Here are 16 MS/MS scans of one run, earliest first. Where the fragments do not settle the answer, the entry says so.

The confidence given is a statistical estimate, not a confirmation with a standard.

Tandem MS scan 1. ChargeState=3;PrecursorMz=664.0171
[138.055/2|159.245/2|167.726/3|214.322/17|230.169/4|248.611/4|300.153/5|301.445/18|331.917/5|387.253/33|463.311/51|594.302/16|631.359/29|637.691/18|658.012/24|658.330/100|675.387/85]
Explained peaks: 463.311: y(2)+ +SK[TMT6plex]; 675.387: y(4)+ +PD; 387.253: b(3)++ +[TMT6plex]-K[TMT6plex]AD; 594.302: b(6)++ +GY[Phospho]N; 658.330: b(7)++ +Q; 631.359: p-H3PO4+++; 658.012: p-H2O+++; 230.169: tag ion
Top hit: [TMT6plex]-K[TMT6plex]ADGY[Phospho]NQPDSK[TMT6plex]
How sure: very likely
Also possible: none found
Precursor mass error: +5.9 ppm
Matched intensity: 82%
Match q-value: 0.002

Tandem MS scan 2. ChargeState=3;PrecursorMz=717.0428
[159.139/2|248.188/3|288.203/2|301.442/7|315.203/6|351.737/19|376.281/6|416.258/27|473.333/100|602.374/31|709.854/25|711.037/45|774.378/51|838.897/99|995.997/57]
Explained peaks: 376.281: y(1)+ +K[TMT6plex]; 473.333: y(2)+ +P; 602.374: y(3)+ +E; 351.737: b(2)++ +[TMT6plex]-K[TMT6plex]D; 416.258: b(3)++ +E; 709.854: b(8)++; 774.378: b(9)++ +E; 838.897: b(10)++ +E; 711.037: p-H2O+++
Top hit: [TMT6plex]-K[TMT6plex]DEGSY[Phospho]SLEEPK[TMT6plex]
How sure: near certain
Also possible: none found
Precursor mass error: +4.9 ppm
Matched intensity: 84%
From protein: Syndecan-1 (SDC1, P18827)
Residues: 281-292
Organism: Homo sapiens

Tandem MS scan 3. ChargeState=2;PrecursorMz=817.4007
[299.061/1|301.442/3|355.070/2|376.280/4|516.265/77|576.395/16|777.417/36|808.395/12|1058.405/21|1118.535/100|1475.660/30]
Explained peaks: 376.280: y(1)+ +K[TMT6plex]; 576.395: y(3)+ +LS; 1118.535: y(7)+; 516.265: b(4)+; 1058.405: b(8)+; 808.395: p-H2O++
Top hit: [TMT6plex]-GGGDPY[Phospho]SDLSK[TMT6plex]
How sure: very likely
Also possible: none found
Precursor mass error: +4.1 ppm
Matched intensity: 76%
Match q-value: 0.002
From protein: Metal transporter CNNM3 (CNNM3, Q8NE01)
Residues: 296-306
Organism: Homo sapiens

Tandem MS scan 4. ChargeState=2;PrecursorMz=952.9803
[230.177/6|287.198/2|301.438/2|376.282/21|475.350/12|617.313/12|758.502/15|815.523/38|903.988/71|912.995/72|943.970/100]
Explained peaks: 376.282: y(1)+ +K[TMT6plex]; 475.350: y(2)+ +V; 758.502: y(5)+ +PSV; 815.523: y(6)+ +G; 617.313: b(4)+; 903.988: p-H3PO4++; 943.970: p-H2O++
Top hit: [TMT6plex]-GSNEY[Phospho]TEGPSVVK[TMT6plex]
How sure: very likely
Also possible: none found
Precursor mass error: +6.6 ppm
Matched intensity: 77%
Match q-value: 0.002
From protein: Protein sprouty homolog 1 (SPRY1, O43609)
Residues: 49-61
Organism: Homo sapiens

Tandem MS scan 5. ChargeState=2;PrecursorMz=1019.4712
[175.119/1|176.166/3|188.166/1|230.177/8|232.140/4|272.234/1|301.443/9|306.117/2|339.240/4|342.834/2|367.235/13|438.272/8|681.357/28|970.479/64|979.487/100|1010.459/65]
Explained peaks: 175.119: y(1)+ +R; 232.140: y(2)+ +G; 367.235: b(1)+ +[TMT6plex]-H; 438.272: b(2)+ +A; 681.357: b(4)+ +QD; 339.240: a(1)+; 970.479: p-H3PO4++; 1010.459: p-H2O++
Top hit: [TMT6plex]-HAQDY[Phospho]VLTYNYEGR
How sure: toss-up
Also possible: [TMT6plex]-HAQDYVLTY[Phospho]NYEGR - long shot; [TMT6plex]-HAQDYVLTYNY[Phospho]EGR - long shot
Positional isomers that this scan does not fully resolve.
From protein: Desmocollin-2 (DSC2, Q02487)
Residues: 849-862
Organism: Homo sapiens

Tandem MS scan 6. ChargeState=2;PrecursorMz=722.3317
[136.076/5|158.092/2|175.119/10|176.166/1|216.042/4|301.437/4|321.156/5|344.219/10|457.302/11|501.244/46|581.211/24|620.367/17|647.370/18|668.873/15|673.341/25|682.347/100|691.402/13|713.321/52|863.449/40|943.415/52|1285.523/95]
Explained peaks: 175.119: y(1)+ +R; 581.211: y(3)+ +Y[Phospho]Y; 344.219: b(1)+ +[TMT6plex]-N; 457.302: b(2)+ +L; 620.367: b(3)+ +Y; 691.402: b(4)+ +A; 863.449: b(6)+ +GD; 158.092: y(1)-NH3+; 321.156: y(2)-NH3+; 673.341: p-H3PO4++; 713.321: p-H2O++; 136.076: Y immonium; 216.042: Y(ph) immonium
Top hit: [TMT6plex]-NLYAGDY[Phospho]YR
How sure: likely
Also possible: [TMT6plex]-NLYAGDYY[Phospho]R - long shot
Positional isomers that this scan does not fully resolve.
From protein: Epithelial discoidin domain-containing receptor 1 (DDR1, Q08345)
Residues: 790-798
Organism: Homo sapiens

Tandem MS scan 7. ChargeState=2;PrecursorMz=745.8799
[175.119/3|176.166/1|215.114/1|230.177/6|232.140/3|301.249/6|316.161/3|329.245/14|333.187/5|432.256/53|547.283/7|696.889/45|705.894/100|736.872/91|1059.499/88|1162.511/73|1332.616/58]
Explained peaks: 175.119: y(1)+ +R; 232.140: y(2)+ +G; 333.187: y(3)+ +T; 432.256: y(4)+ +V; 547.283: y(5)+ +D; 1162.511: y(10)+; 1059.499: b(7)+; 215.114: y(2)-NH3+; 316.161: y(3)-NH3+; 696.889: p-H3PO4++; 736.872: p-H2O++
Top hit: [TMT6plex]-VTAY[Phospho]TVDVTGR
How sure: near certain
Also possible: none found
Precursor mass error: +4.8 ppm
Matched intensity: 67%
From protein: Neuroblast differentiation-associated protein AHNAK (AHNAK, Q09666)
Residues: 157-167
Organism: Homo sapiens

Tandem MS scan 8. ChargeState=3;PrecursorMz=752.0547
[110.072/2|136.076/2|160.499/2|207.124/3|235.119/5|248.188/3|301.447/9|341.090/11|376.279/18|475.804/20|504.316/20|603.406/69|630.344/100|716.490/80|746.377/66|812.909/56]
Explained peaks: 376.279: y(1)+ +K[TMT6plex]; 603.406: y(3)+ +NL; 716.490: y(4)+ +L; 475.804: y(6)++ +PH; 504.316: y(7)++ +G; 812.909: y(11)++; 630.344: b(4)+; 746.377: p-NH3+++; 207.124: int. PH-CO; 235.119: int. PH; 110.072: H immonium; 136.076: Y immonium
Top hit: [TMT6plex]-AQSNPYY[Phospho]NGPHLNLK[TMT6plex]
How sure: toss-up
Also possible: [TMT6plex]-AQSNPY[Phospho]YNGPHLNLK[TMT6plex] - toss-up
Positional isomers that this scan does not fully resolve.
From protein: LIM domain only protein 7 (LMO7, Q8WWI1)
Residues: 180-194
Organism: Homo sapiens

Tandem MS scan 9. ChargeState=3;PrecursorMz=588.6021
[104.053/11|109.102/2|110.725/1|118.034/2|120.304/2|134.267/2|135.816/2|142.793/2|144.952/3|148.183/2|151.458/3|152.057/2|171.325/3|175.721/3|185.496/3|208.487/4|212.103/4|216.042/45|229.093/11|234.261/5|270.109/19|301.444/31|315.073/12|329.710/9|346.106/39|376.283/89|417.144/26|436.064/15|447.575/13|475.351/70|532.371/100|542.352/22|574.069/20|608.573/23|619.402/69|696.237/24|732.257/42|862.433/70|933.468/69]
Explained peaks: 376.283: y(1)+ +K[TMT6plex]; 475.351: y(2)+ +V; 532.371: y(3)+ +G; 619.402: y(4)+ +S; 862.433: y(5)+ +Y[Phospho]; 933.468: y(6)+ +A; 346.106: b(3)+ +[Acetyl]-GDM; 417.144: b(4)+ +A; 732.257: b(7)+ +NNS; 229.093: int. NN; 315.073: int. AY[Phospho]; 104.053: M immonium; 216.042: Y(ph) immonium
Top hit: [Acetyl]-GDMANNSVAY[Phospho]SGVK[TMT6plex]
How sure: near certain
Also possible: none found
Precursor mass error: +2.5 ppm
Matched intensity: 74%
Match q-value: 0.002
From protein: Plasma membrane calcium-transporting ATPase 1 (ATP2B1, P20020)
Residues: 2-15
Organism: Homo sapiens

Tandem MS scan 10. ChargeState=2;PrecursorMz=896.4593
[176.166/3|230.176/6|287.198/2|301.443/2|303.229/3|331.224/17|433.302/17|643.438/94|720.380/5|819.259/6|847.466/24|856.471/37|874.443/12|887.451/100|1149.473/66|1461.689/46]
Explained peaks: 433.302: y(2)+ +GK[TMT6plex]; 643.438: y(4)+ +PI; 1461.689: y(10)+; 331.224: b(1)+ +[TMT6plex]-T; 720.380: b(4)+ +PYE; 1149.473: b(7)+ +AY[Phospho]D; 303.229: a(1)+; 847.466: p-H3PO4++; 887.451: p-H2O++; 819.259: int. PYEAY[Phospho]D
Top hit: [TMT6plex]-TPYEAY[Phospho]DPIGK[TMT6plex]
How sure: very likely
Also possible: none found
Precursor mass error: +8.0 ppm
Matched intensity: 86%
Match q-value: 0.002
From protein: Kin of IRRE-like protein 1 (KIRREL1, Q96J84)
Residues: 719-729
Organism: Homo sapiens

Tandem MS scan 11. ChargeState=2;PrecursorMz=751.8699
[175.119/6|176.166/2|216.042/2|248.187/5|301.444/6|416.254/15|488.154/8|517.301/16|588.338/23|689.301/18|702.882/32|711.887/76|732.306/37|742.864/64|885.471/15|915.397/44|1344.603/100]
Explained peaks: 175.119: y(1)+ +R; 689.301: y(5)+; 915.397: y(7)+ +PE; 416.254: b(1)+ +[TMT6plex]-W; 517.301: b(2)+ +T; 588.338: b(3)+ +A; 885.471: b(6)+ +PEA; 488.154: y(3)-NH3+; 702.882: p-H3PO4++; 742.864: p-H2O++; 216.042: Y(ph) immonium
Top hit: [TMT6plex]-WTAPEAISY[Phospho]R
How sure: near certain
Also possible: none found
Precursor mass error: +5.5 ppm
Matched intensity: 52%
From protein: Ephrin type-A receptor 2 (EPHA2, P29317)
Residues: 783-792
Organism: Homo sapiens

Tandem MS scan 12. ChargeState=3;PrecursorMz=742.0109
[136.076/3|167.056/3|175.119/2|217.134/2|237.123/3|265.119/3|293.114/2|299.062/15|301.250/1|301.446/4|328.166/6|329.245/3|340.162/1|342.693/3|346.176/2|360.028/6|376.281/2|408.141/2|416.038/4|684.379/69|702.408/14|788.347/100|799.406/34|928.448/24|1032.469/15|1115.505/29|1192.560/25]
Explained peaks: 175.119: y(1)+ +R; 684.379: y(6)+; 342.693: y(6)++; 799.406: y(7)+ +D; 928.448: y(8)+ +E; 1192.560: y(10)+ +TY; 788.347: b(4)+; 1032.469: b(6)+ +PF; 1115.505: b(7)-H2O+; 237.123: int. TY-CO; 265.119: int. TY; 293.114: int. YE; 328.166: int. PFT-H2O; 340.162: int. PNQ; 346.176: int. PFT; 408.141: int. YED; 136.076: Y immonium
Top hit: [TMT6plex]-TY[Phospho]VDPFTYEDPNQAVR
How sure: very likely
Also possible: none found
Precursor mass error: +0.9 ppm
Matched intensity: 86%
From protein: Ephrin type-A receptor 4 (EPHA4, P54764)
Residues: 595-610
Organism: Homo sapiens

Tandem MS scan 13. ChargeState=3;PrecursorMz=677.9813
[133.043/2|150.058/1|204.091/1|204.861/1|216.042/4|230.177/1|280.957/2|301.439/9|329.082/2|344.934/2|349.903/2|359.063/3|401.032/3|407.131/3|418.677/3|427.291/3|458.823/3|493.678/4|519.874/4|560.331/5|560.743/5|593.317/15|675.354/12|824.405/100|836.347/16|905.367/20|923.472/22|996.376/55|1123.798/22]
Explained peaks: 150.058: y(1)+ +M; 824.405: y(5)+; 923.472: y(6)+ +V; 593.317: b(3)+ +[TMT6plex]-TDF; 836.347: b(4)+ +Y[Phospho]; 996.376: b(5)+ +C[Carbamidomethyl]; 675.354: int. SK[TMT6plex]DD; 133.043: C(cam) immonium; 216.042: Y(ph) immonium
Top hit: [TMT6plex]-TDFY[Phospho]C[Carbamidomethyl]LVSK[TMT6plex]DDM
How sure: near certain
Also possible: none found
Precursor mass error: +4.2 ppm
Matched intensity: 70%
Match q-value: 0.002
From protein: Single Ig IL-1-related receptor (SIGIRR, Q6IA17)
Residues: 399-410
Organism: Homo sapiens

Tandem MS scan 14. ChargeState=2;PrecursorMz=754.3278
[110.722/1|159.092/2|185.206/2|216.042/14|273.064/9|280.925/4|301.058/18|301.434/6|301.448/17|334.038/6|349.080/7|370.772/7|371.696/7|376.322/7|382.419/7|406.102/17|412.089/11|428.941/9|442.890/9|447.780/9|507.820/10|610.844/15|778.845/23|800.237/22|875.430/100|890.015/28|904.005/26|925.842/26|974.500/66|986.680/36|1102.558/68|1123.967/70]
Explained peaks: 349.080: y(2)+ +Y[Phospho]S; 406.102: y(3)+ +G; 875.430: b(5)+; 974.500: b(6)+ +V; 1102.558: b(7)+ +Q; 159.092: W immonium; 216.042: Y(ph) immonium
Top hit: [TMT6plex]-VMNWDVQGY[Phospho]S
How sure: very likely
Also possible: none found
Precursor mass error: -0.4 ppm
Matched intensity: 42%
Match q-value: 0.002
From protein: MARVEL domain-containing protein 2 (MARVELD2, Q8N4S9)
Residues: 549-558
Organism: Homo sapiens

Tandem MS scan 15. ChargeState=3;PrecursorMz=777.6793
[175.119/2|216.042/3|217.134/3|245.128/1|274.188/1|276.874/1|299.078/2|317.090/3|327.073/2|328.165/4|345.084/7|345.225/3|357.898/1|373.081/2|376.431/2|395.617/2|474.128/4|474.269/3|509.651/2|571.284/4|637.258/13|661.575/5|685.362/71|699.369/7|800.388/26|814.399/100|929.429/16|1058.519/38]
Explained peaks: 175.119: y(1)+ +R; 274.188: y(2)+ +V; 345.225: y(3)+ +A; 474.269: y(4)+ +E; 685.362: y(6)+ +PN; 800.388: y(7)+ +D; 929.429: y(8)+ +E; 637.258: y(10)++ +TY[Phospho]; 699.369: b(3)+ +[TMT6plex]-IY[Phospho]I; 814.399: b(4)+ +D; 1058.519: b(6)+ +PF; 571.284: y(5)-NH3+; 217.134: int. PF-CO; 245.128: int. PF; 317.090: int. TY[Phospho]-CO; 327.073: int. TY[Phospho]-H2O; 345.084: int. TY[Phospho]; 373.081: int. Y[Phospho]E; 474.128: int. TY[Phospho]E; 216.042: Y(ph) immonium
Top hit: [TMT6plex]-IY[Phospho]IDPFTY[Phospho]EDPNEAVR
How sure: very likely
Also possible: none found
Precursor mass error: +2.1 ppm
Matched intensity: 94%

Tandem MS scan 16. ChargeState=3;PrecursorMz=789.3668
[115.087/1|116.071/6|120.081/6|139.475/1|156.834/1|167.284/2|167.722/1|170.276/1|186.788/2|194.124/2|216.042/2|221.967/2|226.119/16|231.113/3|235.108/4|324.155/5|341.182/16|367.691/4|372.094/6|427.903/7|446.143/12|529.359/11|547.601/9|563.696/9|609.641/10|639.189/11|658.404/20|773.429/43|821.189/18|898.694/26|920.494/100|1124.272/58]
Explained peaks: 116.071: y(1)+ +P; 341.182: y(3)+ +PQ; 529.359: b(3)+ +[TMT6plex]-SVL; 658.404: b(4)+ +E; 773.429: b(5)+ +D; 920.494: b(6)+ +F; 226.119: y(2)-H2O+; 324.155: y(3)-NH3+; 372.094: int. QY[Phospho]; 120.081: F immonium; 216.042: Y(ph) immonium
Top hit: [TMT6plex]-SVLEDFFTATEGQY[Phospho]QPQP
How sure: toss-up
Also possible: [TMT6plex]-SVLEDFFT[Phospho]ATEGQYQPQP - long shot; [TMT6plex]-SVLEDFFTAT[Phospho]EGQYQPQP - long shot
Positional isomers that this scan does not fully resolve.
From protein: Tyrosine-protein kinase Lck (LCK, P06239)
Residues: 492-509
Organism: Homo sapiens

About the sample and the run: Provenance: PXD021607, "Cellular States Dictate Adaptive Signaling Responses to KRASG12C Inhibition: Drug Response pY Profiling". Sampled organism(s): Homo sapiens. Sample conditions: material: KRAS G12C lung cancer cell lines; genotype: KRAS G12C; extract: phosphotyrosine peptide enrichment (anti-pY-1000 and IMAC). Digested with trypsin. Mass spectrometer used: Q Exactive.